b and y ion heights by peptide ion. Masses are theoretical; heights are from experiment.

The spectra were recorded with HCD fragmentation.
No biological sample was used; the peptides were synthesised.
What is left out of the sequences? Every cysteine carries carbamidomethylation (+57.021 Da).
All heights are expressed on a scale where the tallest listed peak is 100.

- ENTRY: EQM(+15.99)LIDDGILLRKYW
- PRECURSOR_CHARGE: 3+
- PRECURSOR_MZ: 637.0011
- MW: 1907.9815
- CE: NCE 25
205.0972 4 "y1"
258.1085 10 "b2"
368.1605 5 "y2"
383.2239 1 "y5++"
405.1439 4 "b3"
439.7660 4 "y6++"
518.2279 1 "b4"
524.8187 14 "y8++"
582.3322 14 "y9++"
639.8457 100 "y10++"
652.3566 2 "y4"
696.3877 84 "y11++"
752.9297 48 "y12++"
765.4406 2 "y5"
826.4474 31 "y13++"
878.5247 4 "y6"
1048.6302 1 "y8"

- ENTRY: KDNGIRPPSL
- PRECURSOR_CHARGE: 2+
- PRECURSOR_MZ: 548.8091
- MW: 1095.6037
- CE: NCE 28
132.1019 12 "y1"
219.1339 3 "y2"
244.1292 17 "b2"
316.1867 4 "y3"
358.1721 5 "b3"
391.2194 2 "b7++"
413.2395 28 "y4"
483.2618 15 "b9++"
528.2776 6 "b5"
569.3406 21 "y5"
682.4246 7 "y6"
684.3787 11 "b6"
739.4461 35 "y7"
853.4890 55 "y8"
968.5160 100 "y9"

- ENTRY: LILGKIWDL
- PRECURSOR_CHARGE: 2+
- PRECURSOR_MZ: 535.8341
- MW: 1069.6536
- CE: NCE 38
132.1019 26 "y1"
227.1754 100 "b2"
247.1288 19 "y2"
433.2082 19 "y3"
525.3759 23 "b5"
546.2922 7 "y4"
638.4600 9 "b6"
674.3872 16 "y5"
731.4086 52 "y6"
844.4927 48 "y7"